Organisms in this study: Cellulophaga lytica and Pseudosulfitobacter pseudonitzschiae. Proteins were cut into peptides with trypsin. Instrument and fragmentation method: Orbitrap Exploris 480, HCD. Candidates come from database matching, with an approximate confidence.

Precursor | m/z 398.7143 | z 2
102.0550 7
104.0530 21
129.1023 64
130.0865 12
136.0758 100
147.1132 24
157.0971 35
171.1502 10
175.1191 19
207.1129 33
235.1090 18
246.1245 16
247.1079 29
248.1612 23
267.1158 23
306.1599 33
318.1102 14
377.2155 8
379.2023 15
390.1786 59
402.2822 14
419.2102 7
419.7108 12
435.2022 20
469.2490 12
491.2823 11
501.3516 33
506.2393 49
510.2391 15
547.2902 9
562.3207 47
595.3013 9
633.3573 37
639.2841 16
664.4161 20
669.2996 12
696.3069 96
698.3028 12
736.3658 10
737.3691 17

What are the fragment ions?
y1 +K = 147.1132, y5 = 491.2823, y6 +A = 562.3207, y7 +A = 633.3573, b2 +YA = 235.1090, y1-H2O = 129.1023, y1-NH3 = 130.0865, a2 = 207.1129, immonium Y = 136.0758

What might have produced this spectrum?
  YAASGSIK - secure, 99%
Probable co-eluting peptide: VGEMMTK, 2+, precursor 398.19. Ions: b2 = 157.0971, y2 = 248.1612, y3 = 379.2023, y4 = 510.2391, y5 = 639.2841, y6 = 696.3069